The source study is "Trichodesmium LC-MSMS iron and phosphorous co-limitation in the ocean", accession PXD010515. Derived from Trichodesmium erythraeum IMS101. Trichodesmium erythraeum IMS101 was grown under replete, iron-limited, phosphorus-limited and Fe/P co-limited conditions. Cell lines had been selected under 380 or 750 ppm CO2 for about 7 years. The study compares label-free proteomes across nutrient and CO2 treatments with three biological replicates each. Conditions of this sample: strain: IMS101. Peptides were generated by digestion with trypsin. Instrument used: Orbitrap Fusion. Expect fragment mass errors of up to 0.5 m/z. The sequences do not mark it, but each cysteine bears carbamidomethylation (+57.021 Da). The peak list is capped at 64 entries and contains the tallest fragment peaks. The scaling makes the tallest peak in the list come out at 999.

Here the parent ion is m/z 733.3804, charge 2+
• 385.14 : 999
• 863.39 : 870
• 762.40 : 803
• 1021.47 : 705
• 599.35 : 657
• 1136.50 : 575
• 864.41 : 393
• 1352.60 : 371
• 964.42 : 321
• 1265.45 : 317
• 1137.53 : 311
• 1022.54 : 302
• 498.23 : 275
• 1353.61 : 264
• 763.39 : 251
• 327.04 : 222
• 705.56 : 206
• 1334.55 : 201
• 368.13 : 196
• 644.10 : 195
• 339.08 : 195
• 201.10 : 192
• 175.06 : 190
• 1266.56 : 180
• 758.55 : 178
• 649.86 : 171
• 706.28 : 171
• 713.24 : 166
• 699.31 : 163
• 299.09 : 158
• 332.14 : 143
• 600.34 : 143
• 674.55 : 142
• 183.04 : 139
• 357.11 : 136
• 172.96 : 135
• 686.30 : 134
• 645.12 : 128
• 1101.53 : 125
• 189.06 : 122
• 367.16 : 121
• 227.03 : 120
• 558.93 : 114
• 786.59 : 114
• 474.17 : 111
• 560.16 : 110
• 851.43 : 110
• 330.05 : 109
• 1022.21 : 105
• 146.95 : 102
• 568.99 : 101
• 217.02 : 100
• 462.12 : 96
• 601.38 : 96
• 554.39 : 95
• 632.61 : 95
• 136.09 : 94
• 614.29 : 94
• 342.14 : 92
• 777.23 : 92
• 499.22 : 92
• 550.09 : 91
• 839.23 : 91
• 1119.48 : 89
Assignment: ISEDGTTYTIPIR
How sure: 0.99
Close rivals: none
Modifications: none
Formula: C64H104N16O23
Precursor error: +0.2 ppm
Bonds covered: 11 of 12
From protein: Extracellular solute-binding protein, family 5 (Tery_3355, Q10Z67)
Stretches of unproven order: P11-I12
Fragment annotation: y3 = 385.14, y7 = 863.39, y6 = 762.40, y9 = 1021.47, y5 = 599.35, y10 = 1136.50, y7 isotope = 864.41, y12 = 1352.60, y8 = 964.42, y11 = 1265.45, y10 isotope = 1137.53, y4 = 498.23, y12 isotope = 1353.61, y6 isotope = 763.39, y12-H2O = 1334.55, y3-NH3 = 368.13, b2 = 201.10, y1 = 175.06, y11 isotope = 1266.56, y5 isotope = 600.34, b2-H2O = 183.04, a2 = 172.96, b7-H2O = 686.30, y3-H2O = 367.16, a5 = 474.17, b3 = 330.05, y10(2+) = 568.99, Imm-Y = 136.09, y4 isotope = 499.22, y10-NH3 = 1119.48